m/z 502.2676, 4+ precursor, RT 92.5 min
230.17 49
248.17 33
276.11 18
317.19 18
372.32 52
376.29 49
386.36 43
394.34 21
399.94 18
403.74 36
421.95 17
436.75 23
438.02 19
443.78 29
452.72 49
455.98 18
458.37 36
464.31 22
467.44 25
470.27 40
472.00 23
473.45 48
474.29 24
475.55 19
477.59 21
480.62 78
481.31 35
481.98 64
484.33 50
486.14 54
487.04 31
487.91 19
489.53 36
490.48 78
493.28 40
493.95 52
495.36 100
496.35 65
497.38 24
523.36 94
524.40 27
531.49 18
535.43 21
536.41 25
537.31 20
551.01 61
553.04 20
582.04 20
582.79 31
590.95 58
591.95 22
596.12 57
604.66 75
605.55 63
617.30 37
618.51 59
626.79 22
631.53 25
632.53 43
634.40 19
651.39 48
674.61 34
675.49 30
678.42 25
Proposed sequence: [+229.1629]-FC[+57.0215]PHATQHFQFK[+229.1629]
Reliability: almost certain, 99%
PTMs: a TMT 6/10/11-plex tag on the N-terminus, carbamidomethylation on C2 and a TMT 6/10/11-plex tag on K12; Chemical formula: C88[13C]8H138N22[15N]2O21S; Share of listed intensity explained: 18%; Protein: Isoform 8 of Dystonin (DST, Q03001-13); Protein positions: 221-232; Neutral mass: 2005.041 Da
Matched peaks:
376.29	y(1)
386.36	b(4)^2
399.94	y(4)^2
421.95	b(5)^2
523.36	y(2)
524.40	y(2) 13C
536.41	b(7)^2
582.79	y(7)^2
618.51	y(8)^2
634.40	b(3) or y(3)-NH3
651.39	y(3)

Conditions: Material from Homo sapiens was analysed. For digestion, trypsin was used. The instrument was Orbitrap Fusion, and the fragmentation method was CID. Fragments were measured at unit resolution, so match them within 0.5 m/z.